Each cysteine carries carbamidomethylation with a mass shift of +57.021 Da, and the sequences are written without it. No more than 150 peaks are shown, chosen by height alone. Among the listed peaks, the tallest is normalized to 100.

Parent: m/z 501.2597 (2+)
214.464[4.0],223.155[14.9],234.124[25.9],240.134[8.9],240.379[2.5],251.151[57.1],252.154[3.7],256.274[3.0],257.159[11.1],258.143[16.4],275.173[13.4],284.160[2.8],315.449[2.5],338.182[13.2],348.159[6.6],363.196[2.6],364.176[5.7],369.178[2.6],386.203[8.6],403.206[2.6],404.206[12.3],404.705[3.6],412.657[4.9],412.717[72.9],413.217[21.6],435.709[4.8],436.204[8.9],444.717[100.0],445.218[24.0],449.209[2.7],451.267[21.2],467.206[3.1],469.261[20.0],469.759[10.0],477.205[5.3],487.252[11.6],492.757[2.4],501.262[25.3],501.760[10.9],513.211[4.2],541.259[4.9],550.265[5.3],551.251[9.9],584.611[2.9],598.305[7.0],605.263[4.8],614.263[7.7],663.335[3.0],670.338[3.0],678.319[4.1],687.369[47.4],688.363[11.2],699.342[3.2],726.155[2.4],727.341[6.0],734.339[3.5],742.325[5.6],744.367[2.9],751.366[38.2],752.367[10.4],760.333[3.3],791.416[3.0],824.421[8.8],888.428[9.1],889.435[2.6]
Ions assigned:
275.17  y2 +QK
551.25  y4 +M[Oxidation]E
751.37  y5 +K[Lactyl]
888.43  y6 +H
444.72  y6(2+)
251.15  b2 +IH
451.27  b3 +K[Lactyl]
598.31  b4 +M[Oxidation]
727.34  b5 +E
364.18  b5(2+)
257.16  y2-H2O
258.14  y2-NH3
386.20  y3-H2O
487.25  y4-CH4SO
687.37  y5-CH4SO
734.34  y5-NH3
412.72  y6-CH4SO(2+)
435.71  y6-H2O(2+)
436.20  y6-NH3(2+)
223.16  a2
469.26  prec-CH4SO(2+)
501.26  prec(2+)
338.18  internal HK[Lactyl]
348.16  internal K[Lactyl]M[Oxidation]
477.21  internal K[Lactyl]M[Oxidation]E
605.26  internal K[Lactyl]M[Oxidation]EQ
614.26  internal HK[Lactyl]M[Oxidation]E
252.15  b2 iso1
413.22  y6-CH4SO(2+) iso1
445.22  y6(2+) iso1
469.76  prec-CH4SO(2+) iso1
501.76  prec(2+) iso1
752.37  y5 iso1
889.44  y6 iso1
Peptide call: IHK[Lactyl]M[Oxidation]EQK
Certainty: 90%
Monoisotopic mass: 1000.5012 Da
Protein match: LIM domain and actin-binding protein 1 (LIMA1, Q9UHB6)
Organism: Homo sapiens
Precursor neutral mass: 1000.505 Da
Order taken from the database: Q6-K7

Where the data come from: This sample is of Homo sapiens origin. HepG2 cell lysates were digested in solution with trypsin. Peptides were enriched with pan anti-Kla or pan anti-Kac antibody beads in NETN buffer, eluted with 0.1% TFA, and analysed label-free on a Q Exactive HF. Conditions of this sample: strain: HepG2; material: cells; health: hepatoblastoma; genotype: wild type; extract: lysine lactylation peptide enrichment (pan anti-Kla). Peptides were produced with trypsin as the protease. The peptide ions were fragmented by HCD; the mass spectrometer was Q Exactive HF.